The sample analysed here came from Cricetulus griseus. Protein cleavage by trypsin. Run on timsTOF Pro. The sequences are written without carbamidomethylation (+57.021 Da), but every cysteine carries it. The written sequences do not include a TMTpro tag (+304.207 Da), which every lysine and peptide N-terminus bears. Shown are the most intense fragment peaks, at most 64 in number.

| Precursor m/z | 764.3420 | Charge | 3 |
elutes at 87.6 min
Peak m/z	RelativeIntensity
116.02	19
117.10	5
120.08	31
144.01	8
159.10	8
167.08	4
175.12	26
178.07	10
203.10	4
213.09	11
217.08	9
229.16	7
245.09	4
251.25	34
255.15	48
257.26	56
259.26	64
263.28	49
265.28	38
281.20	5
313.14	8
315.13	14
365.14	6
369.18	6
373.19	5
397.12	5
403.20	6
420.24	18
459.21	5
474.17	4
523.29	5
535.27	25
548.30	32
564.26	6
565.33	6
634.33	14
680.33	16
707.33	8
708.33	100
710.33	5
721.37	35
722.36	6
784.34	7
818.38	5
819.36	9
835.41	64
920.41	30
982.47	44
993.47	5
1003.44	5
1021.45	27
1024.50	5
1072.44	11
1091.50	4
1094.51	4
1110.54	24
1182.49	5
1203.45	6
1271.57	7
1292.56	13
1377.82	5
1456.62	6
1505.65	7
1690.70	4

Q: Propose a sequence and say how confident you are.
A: DQCPDTCQFNSVCLSR
Match confidence: almost certain, 99%
Other candidates: none

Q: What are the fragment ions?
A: 175.12 [y1]; 535.27 [y4]; 634.33 [y5]; 721.37 [y6]; 835.41 [y7]; 982.47 [y8]; 1110.54 [y9]; 420.24 [b1]; 548.30 [b2]; 708.33 [b3]; 920.41 [b5]; 1021.45 [b6]; 1456.62 [b9]; 818.38 [y7-NH3]; 1003.44 [b6-H2O]; 680.33 [a3]; 993.47 [a6]; 213.09 [internal-PD]; 217.08 [internal-DT]; 373.19 [internal-VCL]; 120.08 [immonium F]

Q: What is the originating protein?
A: Agrin (Agrn, A0A061IHM8), residues 395 to 410 (shared; other genes: 4).

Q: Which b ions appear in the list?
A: b1, b2, b3, b5, b6 and b9.

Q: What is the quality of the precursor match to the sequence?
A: m/z (calc) = 764.3440; error = -2.6 ppm.